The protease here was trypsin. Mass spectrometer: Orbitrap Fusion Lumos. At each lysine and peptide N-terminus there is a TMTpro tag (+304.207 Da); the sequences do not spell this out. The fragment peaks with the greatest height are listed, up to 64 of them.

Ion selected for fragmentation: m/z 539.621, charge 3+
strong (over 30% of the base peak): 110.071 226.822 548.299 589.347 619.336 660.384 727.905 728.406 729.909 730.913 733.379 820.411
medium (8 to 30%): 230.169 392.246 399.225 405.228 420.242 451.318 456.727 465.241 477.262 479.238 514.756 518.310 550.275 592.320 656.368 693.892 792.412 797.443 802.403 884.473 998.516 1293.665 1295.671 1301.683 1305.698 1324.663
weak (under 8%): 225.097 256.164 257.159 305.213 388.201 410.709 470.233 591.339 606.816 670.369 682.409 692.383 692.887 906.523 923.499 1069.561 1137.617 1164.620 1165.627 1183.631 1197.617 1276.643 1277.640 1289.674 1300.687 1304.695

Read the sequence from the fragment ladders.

In neutral form, the 3+ precursor at m/z 539.621 has a mass of 1615.841 Da.

Reading the y ions from the C-terminus, with water plus a proton (19.018) as the start:
y 405.228: +386.210 = an unresolved gap
y 518.310: +113.082 = L/I
y 589.347: +71.037 = A
y 660.384: +71.037 = A
y 797.443: +137.059 = H
y 884.473: +87.030 = S
y 998.516: +114.043 = N
y 1069.561: +71.045 = A
y 1197.617: +128.056 = a gap (could be Q, or A + G, in either order)
From the last y ion to the whole peptide (MH+): 419.23 = D with the terminal +304.21

The b ions, taken from the N-terminus, build up from a proton (1.007):
b1 420.242: +419.235 = D with the terminal +304.21
b2 477.262: +57.020 = G
b3 548.299: +71.037 = A
b4 619.336: +71.037 = A
b5 733.379: +114.043 = N
b6 820.411: +87.032 = S

From these steps alone: DGAANSHAAL[386.210 Da]. L is written for L/I.

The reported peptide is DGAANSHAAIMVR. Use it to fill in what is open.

386.210 = MVR (calculated 386.210)
The whole peptide comes to 1615.843 Da, against 1615.841 measured.

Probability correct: 99%
Annotated peaks:
110.071,Imm-H
225.097,internal SH
256.164,internal AAI
257.159,y_2-17
305.213,tag ion
388.201,y_3-17
392.246,a_1
399.225,y_7^2
405.228,y_3
420.242,b_1
470.233,b_7-18^2
477.262,b_2
479.238,b_7^2
514.756,b_8^2
518.310,y_4
548.299,b_3
550.275,b_9^2
589.347,y_5
591.339,a_4
606.816,b_10^2
619.336,b_4
660.384,y_6
733.379,b_5
792.412,a_6
797.443,y_7
802.403,b_6-18
820.411,b_6
884.473,y_8
998.516,y_9
1069.561,y_10
1197.617,y_12